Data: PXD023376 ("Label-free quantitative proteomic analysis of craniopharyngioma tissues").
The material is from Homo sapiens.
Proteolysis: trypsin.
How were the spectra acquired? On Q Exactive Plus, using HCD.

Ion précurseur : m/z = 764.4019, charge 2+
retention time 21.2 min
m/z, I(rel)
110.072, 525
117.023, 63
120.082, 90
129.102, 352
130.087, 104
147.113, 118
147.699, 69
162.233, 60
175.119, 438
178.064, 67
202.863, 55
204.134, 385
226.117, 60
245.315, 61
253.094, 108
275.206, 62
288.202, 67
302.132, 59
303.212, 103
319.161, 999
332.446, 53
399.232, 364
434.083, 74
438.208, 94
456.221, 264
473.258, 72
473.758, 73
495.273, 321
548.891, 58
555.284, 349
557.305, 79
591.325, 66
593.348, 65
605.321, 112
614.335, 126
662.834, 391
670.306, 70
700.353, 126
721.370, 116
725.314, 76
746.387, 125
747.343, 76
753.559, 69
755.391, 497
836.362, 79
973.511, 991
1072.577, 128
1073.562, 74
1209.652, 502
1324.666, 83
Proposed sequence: Q(+0.98)IRTKVMDVHDGK - 70%
Peak identities:
110.072	imm(H)
129.102	y1-18
130.087	y1-17
147.113	y1
204.134	y2
253.094	int HD
302.132	y3-17
319.161	y3
399.232	b3
438.208	y4-18
456.221	y4
555.284	y5
605.321	b10(2+)
662.834	b11(2+)
670.306	y6
755.391	p-18(2+)
973.511	b8
1072.577	b9
1209.652	b10
1324.666	b11